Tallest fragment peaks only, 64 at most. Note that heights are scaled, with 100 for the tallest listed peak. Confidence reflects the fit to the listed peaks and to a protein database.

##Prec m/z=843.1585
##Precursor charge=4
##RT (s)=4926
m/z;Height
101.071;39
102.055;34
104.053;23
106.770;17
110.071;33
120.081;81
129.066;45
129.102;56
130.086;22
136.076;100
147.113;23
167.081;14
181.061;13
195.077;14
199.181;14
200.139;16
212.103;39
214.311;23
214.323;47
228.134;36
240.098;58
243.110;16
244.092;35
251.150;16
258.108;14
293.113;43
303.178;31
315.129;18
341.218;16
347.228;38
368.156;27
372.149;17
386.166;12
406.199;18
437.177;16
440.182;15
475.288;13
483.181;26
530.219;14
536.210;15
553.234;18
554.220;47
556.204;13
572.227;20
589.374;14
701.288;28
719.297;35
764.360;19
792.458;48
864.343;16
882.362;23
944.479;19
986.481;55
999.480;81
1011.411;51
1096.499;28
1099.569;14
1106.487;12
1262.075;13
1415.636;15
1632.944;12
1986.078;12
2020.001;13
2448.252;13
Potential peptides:
1. EQQN[Deamidated]AFYEILNMPNLNEEQRN[Deamidated]GFIQSLK 65%
2. EQQN[Deamidated]AFYEILNMPN[Deamidated]LNEEQRNGFIQSLK 10%
3. EQQN[Deamidated]AFYEILNMPNLN[Deamidated]EEQRNGFIQSLK 10%
The site of the modification is ambiguous.
Neutral mass: 3368.605 Da
Ions assigned for the leading candidate: {"immonium Q": 101.071, "a1": 102.055, "immonium M": 104.053, "immonium F": 120.081, "y1-H2O": 129.102, "y1-NH3": 130.086, "immonium Y": 136.076, "y1": 147.113, "internal-LN-CO": 200.139, "internal-PN": 212.103, "internal-LN": 228.134, "b2-H2O": 240.098, "internal-QN[Deamidated]": 244.092, "b2": 258.108, "internal-YE": 293.113, "internal-QN[Deamidated]A": 315.129, "internal-ILN": 341.218, "y3": 347.228, "b3-H2O": 368.156, "internal-QQN[Deamidated]": 372.149, "b3": 386.166, "internal-YEI": 406.199, "internal-FYE": 440.182, "y4": 475.288, "b4-H2O": 483.181, "b5-H2O": 554.220, "b5": 572.227, "b6-H2O": 701.288, "b6": 719.297, "y7": 792.458, "b7-H2O": 864.343, "b7": 882.362, "y16²⁺": 944.479, "b8": 1011.411, "b9-H2O": 1106.487}

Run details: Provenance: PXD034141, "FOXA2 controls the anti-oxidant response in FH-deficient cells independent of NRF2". The sample was sourced from Mus musculus. Recorded for this sample: strain: Fh1fl/fl cell line; material: cells; genotype: wild type (Fh1 floxed); treatment: normal IgG pull-down; time: 48 hours culture; extract: RIME immunoprecipitation, on-bead tryptic digest. Peptides were produced with trypsin as the protease. Instrument = Q Exactive HF; fragmentation = HCD.